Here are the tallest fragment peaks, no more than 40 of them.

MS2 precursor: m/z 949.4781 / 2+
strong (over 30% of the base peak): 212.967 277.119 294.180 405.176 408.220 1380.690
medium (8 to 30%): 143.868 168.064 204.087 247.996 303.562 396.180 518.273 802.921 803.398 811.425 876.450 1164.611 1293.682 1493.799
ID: FEQLSESAKDELINFK
Chance of being right: 90%
Modified residues: none
Molecular formula: C85H132N20O29
Theoretical neutral mass: 1896.9469 Da
Precursor mass error: -2.8 ppm
Explained intensity: 55%
Bonds covered: 7 of 15
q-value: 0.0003
Peak labels: 294.180 -> y2, 408.220 -> y3, 1164.611 -> y10, 1293.682 -> y11, 1380.690 -> y12, 1493.799 -> y13, 811.425 -> y14^2, 277.119 -> b2, 405.176 -> b3, 802.921 -> y14-17^2

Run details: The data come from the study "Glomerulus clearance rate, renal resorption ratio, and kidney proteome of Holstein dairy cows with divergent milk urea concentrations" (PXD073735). Biological source: Bos taurus. The sample: strain: German Holstein; material: kidney cortex and medulla; medium: total mixed ration, 15% crude protein. The protease used was trypsin. The experiment used Q Exactive HF as its mass spectrometer.